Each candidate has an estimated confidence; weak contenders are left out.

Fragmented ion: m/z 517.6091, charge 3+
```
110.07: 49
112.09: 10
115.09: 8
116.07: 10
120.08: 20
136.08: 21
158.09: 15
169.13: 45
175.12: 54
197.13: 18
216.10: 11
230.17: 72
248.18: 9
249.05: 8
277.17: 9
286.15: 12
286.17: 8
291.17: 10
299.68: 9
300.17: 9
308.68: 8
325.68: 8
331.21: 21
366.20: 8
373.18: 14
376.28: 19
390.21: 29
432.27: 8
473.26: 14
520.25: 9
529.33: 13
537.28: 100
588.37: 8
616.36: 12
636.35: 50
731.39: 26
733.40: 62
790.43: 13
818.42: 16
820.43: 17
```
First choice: [+229.1629]-KGNSDSPVFSQR
How sure: high
Competing matches: K[+229.1629]GNSDSPVFSQR (very low)
The fragments leave the site open.
Modified residues: a TMT 6/10/11-plex tag on the N-terminus
Cleavages seen: 8 of 11
Precursor neutral mass: 1549.805 Da
Residues whose order the peaks leave open: K1-N3, S10-Q11
Peak labels, assuming the first:
```
110.07: 49 "?"
112.09: 10 "immonium R-NH3"
115.09: 8 "?"
116.07: 10 "?"
120.08: 20 "immonium F"
136.08: 21 "?"
158.09: 15 "y1-NH3"
169.13: 45 "internal PV-CO"
175.12: 54 "y1"
197.13: 18 "internal PV"
216.10: 11 "internal SQ"
230.17: 72 "intact tag"
248.18: 9 "?"
249.05: 8 "?"
277.17: 9 "?"
286.15: 12 "y2-NH3"
286.17: 8 "?"
291.17: 10 "?"
299.68: 9 "b4-H2O++"
300.17: 9 "b4-NH3++"
308.68: 8 "b4++"
325.68: 8 "?"
331.21: 21 "?"
366.20: 8 "b5++"
373.18: 14 "y3-NH3"
376.28: 19 "?"
390.21: 29 "y3"
432.27: 8 "?"
473.26: 14 "?"
520.25: 9 "y4-NH3"
529.33: 13 "b3"
537.28: 100 "y4"
588.37: 8 "a4"
616.36: 12 "b4"
636.35: 50 "y5"
731.39: 26 "b5"
733.40: 62 "y6"
790.43: 13 "a6"
818.42: 16 "b6"
820.43: 17 "y7"
```

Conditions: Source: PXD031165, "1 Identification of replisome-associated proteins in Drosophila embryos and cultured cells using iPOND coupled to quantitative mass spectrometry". Sample species: Drosophila melanogaster. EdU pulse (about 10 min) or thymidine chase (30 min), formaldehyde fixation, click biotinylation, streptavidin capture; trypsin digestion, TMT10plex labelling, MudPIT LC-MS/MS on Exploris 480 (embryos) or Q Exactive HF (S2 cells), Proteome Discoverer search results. Experimental condition: extract: iPOND streptavidin pull-down of EdU-labelled nascent chromatin; multiplexed conditions: EdU pulse and thymidine chase replicates. Digest: trypsin. Fragment ions were generated by HCD.